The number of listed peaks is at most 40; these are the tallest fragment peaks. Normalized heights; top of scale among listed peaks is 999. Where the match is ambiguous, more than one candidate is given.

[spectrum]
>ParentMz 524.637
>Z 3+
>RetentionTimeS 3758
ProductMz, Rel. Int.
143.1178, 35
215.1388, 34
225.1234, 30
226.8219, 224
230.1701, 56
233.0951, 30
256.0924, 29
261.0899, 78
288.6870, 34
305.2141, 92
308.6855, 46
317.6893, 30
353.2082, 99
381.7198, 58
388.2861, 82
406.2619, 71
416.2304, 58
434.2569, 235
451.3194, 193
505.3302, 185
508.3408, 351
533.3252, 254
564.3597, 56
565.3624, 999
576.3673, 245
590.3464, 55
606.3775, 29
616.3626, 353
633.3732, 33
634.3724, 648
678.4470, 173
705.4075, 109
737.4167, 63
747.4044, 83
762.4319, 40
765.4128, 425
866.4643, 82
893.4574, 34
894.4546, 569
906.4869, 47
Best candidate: [+304.2071]-EVTMELGGK[+304.2071] - firm, 99%
Modified residues: a TMTpro tag on the N-terminus and a TMTpro tag on K9
Molecular formula: C56[13C]14H120N12[15N]4O21S
Theoretical neutral mass: 1570.8886 Da
Intensity explained: 77%
Order not shown by the fragments: none
Annotated peaks: 565.3624 y3; 634.3724 b3; 894.4546 b5; 765.4128 b4; 616.3626 b3-H2O; 508.3408 y2; 533.3252 b2; 434.2569 b1; 451.3194 y1; 505.3302 a2; 678.4470 y4; 305.2141 cleaved tag; 747.4044 b4-H2O; 866.4643 a5; 261.0899 internal-ME; 406.2619 a1; 737.4167 a4; 233.0951 internal-TM; 606.3775 a3

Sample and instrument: enzyme=trypsin. Acquired on Orbitrap Fusion Lumos.